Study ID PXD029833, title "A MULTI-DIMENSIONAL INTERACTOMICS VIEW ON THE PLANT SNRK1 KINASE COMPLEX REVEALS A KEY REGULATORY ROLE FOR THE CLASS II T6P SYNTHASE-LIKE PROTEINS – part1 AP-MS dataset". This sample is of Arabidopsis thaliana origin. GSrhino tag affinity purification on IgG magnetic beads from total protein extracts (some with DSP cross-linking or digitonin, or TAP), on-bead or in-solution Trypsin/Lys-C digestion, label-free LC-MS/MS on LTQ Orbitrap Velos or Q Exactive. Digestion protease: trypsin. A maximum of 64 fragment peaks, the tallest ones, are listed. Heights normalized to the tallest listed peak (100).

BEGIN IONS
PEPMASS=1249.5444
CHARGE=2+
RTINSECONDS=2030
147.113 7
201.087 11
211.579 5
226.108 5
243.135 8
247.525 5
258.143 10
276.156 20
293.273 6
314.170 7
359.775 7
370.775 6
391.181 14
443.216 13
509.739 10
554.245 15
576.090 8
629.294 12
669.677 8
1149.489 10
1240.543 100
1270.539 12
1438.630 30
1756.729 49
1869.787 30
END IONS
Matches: {"EALEWLDENQNSEKEEYDEK": 0.99}
Chemical formula: C106H156N26O44
Error: -1.1 ppm
Share of listed intensity explained: 78%
Backbone bonds with an ion: 10 of 19
Measured neutral mass: 2497.074 Da
Order not shown by the fragments: E1-A2, D7-Q10, N11-E16
Labelled peaks: y1 = 147.113; y2 = 276.156; y3 = 391.181; y4 = 554.245; y10 = 1270.539; y14 = 1756.729; y15 = 1869.787; y18++ = 1149.489; b2 = 201.087; b3 = 314.170; b4 = 443.216; b5 = 629.294; y2-H2O = 258.143; parent-H2O++ = 1240.543; internal LE = 243.135